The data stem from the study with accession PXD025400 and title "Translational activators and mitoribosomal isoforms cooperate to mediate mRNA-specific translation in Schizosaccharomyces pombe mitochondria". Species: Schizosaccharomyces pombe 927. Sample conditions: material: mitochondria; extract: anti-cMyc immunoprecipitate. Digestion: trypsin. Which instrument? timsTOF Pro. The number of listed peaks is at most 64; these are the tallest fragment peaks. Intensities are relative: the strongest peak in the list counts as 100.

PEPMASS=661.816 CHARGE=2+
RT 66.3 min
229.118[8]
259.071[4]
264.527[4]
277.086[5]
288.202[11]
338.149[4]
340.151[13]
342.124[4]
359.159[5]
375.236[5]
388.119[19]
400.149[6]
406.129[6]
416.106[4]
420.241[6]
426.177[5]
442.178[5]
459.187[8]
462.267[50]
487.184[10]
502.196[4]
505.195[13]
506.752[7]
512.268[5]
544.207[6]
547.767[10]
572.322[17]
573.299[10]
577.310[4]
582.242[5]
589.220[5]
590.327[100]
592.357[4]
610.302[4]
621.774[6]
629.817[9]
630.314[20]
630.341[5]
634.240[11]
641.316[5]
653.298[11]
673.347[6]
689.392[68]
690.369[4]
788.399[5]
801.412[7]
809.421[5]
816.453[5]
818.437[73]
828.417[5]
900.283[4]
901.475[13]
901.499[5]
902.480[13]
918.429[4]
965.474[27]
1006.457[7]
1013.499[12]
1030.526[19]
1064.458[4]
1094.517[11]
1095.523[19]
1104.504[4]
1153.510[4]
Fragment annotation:
- 288.202: y2 +LR
- 375.236: y3 +S
- 462.267: y4 +S
- 590.327: y5 +Q
- 689.392: y6 +V
- 818.437: y7 +E
- 965.474: y8 +M[Oxidation]
- 1094.517: y9 +E
- 547.767: y9^2
- 229.118: b2 +DI
- 505.195: b4 +EM[Oxidation]
- 634.240: b5 +E
- 572.322: y5-H2O
- 573.299: y5-NH3
- 801.412: y7-NH3
- 901.475: y8-CH4SO
- 340.151: b3-H2O
- 487.184: b4-H2O
- 629.817: parent-CH4SO^2
- 653.298: parent-NH3^2
- 277.086: int(EM[Oxidation])
- 388.119: int(EM[Oxidation]E-H2O)
- 406.129: int(EM[Oxidation]E)
- 902.480: y8-CH4SO M+1
Assignment: DIEM[Oxidation]EVQSSLR
Confidence in the match: 99%
Molecular formula: C53H91N15O22S
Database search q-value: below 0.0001
Taxon: Schizosaccharomyces pombe